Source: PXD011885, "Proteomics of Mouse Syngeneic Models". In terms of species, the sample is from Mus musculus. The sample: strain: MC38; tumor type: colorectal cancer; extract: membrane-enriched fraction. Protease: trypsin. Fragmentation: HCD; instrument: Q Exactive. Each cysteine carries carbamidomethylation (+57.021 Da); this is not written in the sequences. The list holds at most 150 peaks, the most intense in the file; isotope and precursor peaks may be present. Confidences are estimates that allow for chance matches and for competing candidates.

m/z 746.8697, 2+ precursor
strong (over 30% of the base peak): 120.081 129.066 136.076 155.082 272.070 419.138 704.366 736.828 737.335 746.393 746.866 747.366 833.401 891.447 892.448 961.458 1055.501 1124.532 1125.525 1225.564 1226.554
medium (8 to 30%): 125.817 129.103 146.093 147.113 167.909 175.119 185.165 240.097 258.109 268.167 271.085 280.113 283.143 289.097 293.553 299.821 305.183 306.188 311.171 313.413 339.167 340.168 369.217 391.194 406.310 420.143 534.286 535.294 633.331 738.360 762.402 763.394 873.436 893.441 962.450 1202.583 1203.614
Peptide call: PGLTYQEALESER
Conf.: confident, 99%
Modified residues: none | Calculated monoisotopic mass: 1491.7205 Da | Precursor mass error: +2.9 ppm | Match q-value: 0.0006 | Taxon: Mus musculus | Precursor neutral mass: 1491.725 Da
Fragment matches: y(1) = 175.119 | y(3) = 391.194 | y(5) = 633.331 | y(6) = 704.366 | y(7) = 833.401 | y(8) = 961.458 | y(9) = 1124.532 | y(10) = 1225.564 | b(2) = 155.082 | b(3) = 268.167 | b(4) = 369.217 | prec-NH3^2+ = 738.360 | prec^2+ = 746.866 | immonium Y = 136.076 | prec^2+ isotope = 747.366 | y(9) isotope = 1125.525